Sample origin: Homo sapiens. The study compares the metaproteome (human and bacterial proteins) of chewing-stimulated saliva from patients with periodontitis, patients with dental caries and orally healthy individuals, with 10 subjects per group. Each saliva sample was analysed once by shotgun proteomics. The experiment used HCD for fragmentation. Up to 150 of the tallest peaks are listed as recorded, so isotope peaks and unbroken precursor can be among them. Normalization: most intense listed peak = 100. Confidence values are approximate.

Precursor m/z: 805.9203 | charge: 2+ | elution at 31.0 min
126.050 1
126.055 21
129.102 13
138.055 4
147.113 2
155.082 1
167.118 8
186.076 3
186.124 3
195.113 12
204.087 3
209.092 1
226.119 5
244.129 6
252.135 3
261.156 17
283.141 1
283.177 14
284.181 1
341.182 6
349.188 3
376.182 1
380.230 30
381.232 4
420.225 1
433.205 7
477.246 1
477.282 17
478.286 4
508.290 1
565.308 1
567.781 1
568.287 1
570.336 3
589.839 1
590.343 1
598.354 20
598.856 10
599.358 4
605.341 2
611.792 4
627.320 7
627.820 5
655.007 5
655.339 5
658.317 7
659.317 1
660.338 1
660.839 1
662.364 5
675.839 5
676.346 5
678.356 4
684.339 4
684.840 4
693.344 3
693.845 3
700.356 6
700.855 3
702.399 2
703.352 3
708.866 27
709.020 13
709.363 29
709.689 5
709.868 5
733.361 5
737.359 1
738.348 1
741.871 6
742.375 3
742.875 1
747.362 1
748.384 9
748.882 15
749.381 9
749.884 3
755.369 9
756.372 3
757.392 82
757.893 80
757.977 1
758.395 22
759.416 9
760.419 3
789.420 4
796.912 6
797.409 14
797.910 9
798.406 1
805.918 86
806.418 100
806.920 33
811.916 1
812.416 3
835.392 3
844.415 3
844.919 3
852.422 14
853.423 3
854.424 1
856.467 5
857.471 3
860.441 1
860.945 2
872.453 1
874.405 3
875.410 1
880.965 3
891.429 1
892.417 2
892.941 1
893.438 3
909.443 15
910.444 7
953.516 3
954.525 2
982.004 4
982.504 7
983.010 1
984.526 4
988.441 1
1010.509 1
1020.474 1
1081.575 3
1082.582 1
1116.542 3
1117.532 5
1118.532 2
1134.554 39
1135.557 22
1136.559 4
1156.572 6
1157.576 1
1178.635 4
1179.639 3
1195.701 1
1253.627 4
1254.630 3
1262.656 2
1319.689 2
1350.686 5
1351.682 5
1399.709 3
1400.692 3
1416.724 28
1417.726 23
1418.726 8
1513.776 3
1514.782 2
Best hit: PPPGKPQGPPPQGDNK
Confidence: confident, 99%
Mods: none; Molecular formula: C71H111N21O22; Explained intensity: 80%; Protein: Basic salivary proline-rich protein 2 (PRB2, P02812); Neutral mass: 1609.826 Da
Explained peaks:
y1+	147.113
y2+	261.156
y3+	376.182
y4+	433.205
y6+	658.317
y7+	755.369
y8+	852.422
y9+	909.443
y11+	1134.554
y11++	567.781
y12+	1262.656
y13++	660.338
y14+	1416.724
y14++	708.866
y15+	1513.776
y15++	757.392
b2+	195.113
b4+	349.188
b5+	477.282
b7+	702.399
b8+	759.416
b9+	856.467
b10+	953.516
b12+	1178.635
b14+	1350.686
b14++	675.839
y1-H2O+	129.102
y2-NH3+	244.129
y7-H2O+	737.359
y7-NH3+	738.348
y8-NH3+	835.392
y9-H2O+	891.429
y9-NH3+	892.417
y10-NH3+	1020.474
y11-H2O+	1116.542
y11-NH3+	1117.532
y14-NH3+	1399.709
y14-NH3++	700.356
y15-H2O++	748.384
y15-NH3++	748.882
b9-NH3++	420.225
a2+	167.118
precursor-H2O++	796.912
precursor-NH3++	797.409
precursor++	805.918
PG internal	155.082
GK internal	186.124
PQ internal	226.119
PPG internal	252.135
PQG internal	283.141
PGK internal	283.177
PPGK internal	380.230
PQGPP internal	477.246
PGKPQ internal	508.290
PGKPQG internal	565.308
PPGKPQ internal	605.341
PGK internal isotope	284.181
PPGK internal isotope	381.232
b5+ isotope	478.286
y11++ isotope	568.287
y6+ isotope	659.317
y13++ isotope	660.839
b14++ isotope	676.346
y14-NH3++ isotope	700.855
y14++ isotope	709.363
y14++ 2nd isotope	709.868
y15-NH3++ isotope	749.381
y15-NH3++ 2nd isotope	749.884
y7+ isotope	756.372
y15++ isotope	757.893
y15++ 2nd isotope	758.395
b8+ isotope	760.419
precursor-NH3++ isotope	797.910
precursor-NH3++ 2nd isotope	798.406
precursor++ isotope	806.418
precursor++ 2nd isotope	806.920
y8+ isotope	853.423
y8+ 2nd isotope	854.424
b9+ isotope	857.471
y9+ isotope	910.444
b10+ isotope	954.525
y11-NH3+ isotope	1118.532
y11+ isotope	1135.557
y11+ 2nd isotope	1136.559
b12+ isotope	1179.639
b14+ isotope	1351.682
y14+ isotope	1417.726
y14+ 2nd isotope	1418.726
y15+ isotope	1514.782